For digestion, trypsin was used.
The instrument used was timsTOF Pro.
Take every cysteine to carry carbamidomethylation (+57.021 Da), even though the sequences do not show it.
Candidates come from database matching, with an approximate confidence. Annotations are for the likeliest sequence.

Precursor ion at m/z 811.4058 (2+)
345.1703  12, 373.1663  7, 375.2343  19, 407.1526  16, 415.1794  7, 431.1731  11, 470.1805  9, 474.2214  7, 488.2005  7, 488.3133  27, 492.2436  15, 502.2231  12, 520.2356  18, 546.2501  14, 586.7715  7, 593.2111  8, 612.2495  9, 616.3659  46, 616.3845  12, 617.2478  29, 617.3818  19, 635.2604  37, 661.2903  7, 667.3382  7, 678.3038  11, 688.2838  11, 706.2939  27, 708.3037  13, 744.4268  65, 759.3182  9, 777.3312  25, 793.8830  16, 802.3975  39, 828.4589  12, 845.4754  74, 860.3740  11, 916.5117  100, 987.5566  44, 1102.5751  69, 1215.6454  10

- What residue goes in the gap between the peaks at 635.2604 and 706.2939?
  A difference of 71.0335 is observed; it matches alanine (A), residue mass 71.0371.

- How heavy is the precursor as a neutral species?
  M = (m/z − 1.00728) × 2 = 1620.797 Da.

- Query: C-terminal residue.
  R, that is, arginine.

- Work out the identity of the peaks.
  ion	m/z
internal GSDL	373.1663
y3	375.2343
b4	407.1526
internal DLDA	415.1794
internal SDLD	431.1731
y4	488.3133
a5	492.2436
b5-H2O	502.2231
b5	520.2356
y5	616.3659
b6-H2O	617.2478
b6	635.2604
a7	678.3038
b7-H2O	688.2838
b7	706.2939
y6	744.4268
b8-H2O	759.3182
b8	777.3312
prec-H2O++	802.3975
y7-NH3	828.4589
y7	845.4754
b9-H2O	860.3740
y8	916.5117
y9	987.5566
y10	1102.5751
y11	1215.6454

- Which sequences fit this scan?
  FGSDLDAATQQLLSR (99%)

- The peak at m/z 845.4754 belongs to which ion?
  Peak at m/z 845.4754, assigned y7: the last 7 residues (TQQLLSR), charge 1+.

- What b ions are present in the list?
  b4, b5, b6, b7 and b8.

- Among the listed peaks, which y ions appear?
  y3, y4, y5, y6, y7, y8, y9, y10 and y11.